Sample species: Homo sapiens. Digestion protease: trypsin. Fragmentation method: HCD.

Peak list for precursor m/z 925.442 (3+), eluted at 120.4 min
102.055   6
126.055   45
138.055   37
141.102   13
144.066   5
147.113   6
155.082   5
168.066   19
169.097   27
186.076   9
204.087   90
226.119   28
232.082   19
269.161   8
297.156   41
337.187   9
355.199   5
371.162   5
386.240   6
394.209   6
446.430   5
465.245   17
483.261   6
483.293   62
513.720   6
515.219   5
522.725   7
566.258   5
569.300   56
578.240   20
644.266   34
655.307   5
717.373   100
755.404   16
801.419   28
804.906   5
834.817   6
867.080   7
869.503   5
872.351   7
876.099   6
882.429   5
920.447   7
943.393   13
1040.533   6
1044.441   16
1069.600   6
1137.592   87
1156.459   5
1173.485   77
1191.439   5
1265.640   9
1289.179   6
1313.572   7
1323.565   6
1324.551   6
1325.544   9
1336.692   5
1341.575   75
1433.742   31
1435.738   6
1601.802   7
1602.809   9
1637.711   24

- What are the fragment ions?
  y16²⁺	717.37
y12	1137.59
b10	1173.49
b12	1341.58
y5	483.29
y12²⁺	569.30
internal APAG	297.16
b5	644.27
y16	1433.74
y18²⁺	801.42
internal QP	226.12
internal PA	169.10
b16	1637.71
b10-H2O²⁺	578.24
internal PAPAGA	465.25
y8	755.40
b9	1044.44
internal PA-CO	141.10
b8	943.39
internal PAPA	337.19
y14	1265.64
b12-NH3 isotope	1325.54
b7	872.35
b9²⁺	522.73
a12	1313.57
imm. E	102.06
b12-NH3	1324.55
y10-H2O²⁺	483.26
b9-H2O²⁺	513.72
internal QPPA	394.21
y1	147.11
y4	386.24
y11	1040.53
b12-H2O	1323.57
y15	1336.69
b4	515.22
b6²⁺	371.16
internal PG	155.08
b10-NH3	1156.46

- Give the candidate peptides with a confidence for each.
  (carb)-DRAEEPMATEPAPAGAPGDLGSQPPAAK
Estimated probability: 99%

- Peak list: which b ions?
  b4, b5, b6, b7, b8, b9, b10, b12 and b16.

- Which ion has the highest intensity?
  The ion y16²⁺ gives the peak at m/z 717.373; it corresponds to the last 16 residues (PAGAPGDLGSQPPAAK), charge 2+.

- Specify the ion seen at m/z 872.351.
  m/z 872.351 is identified as b7, representing the first 7 residues (DRAEEPM), charge 1+.

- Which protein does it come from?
  Clustered mitochondria protein homolog (CLUH, O75153), residues 1274 to 1301.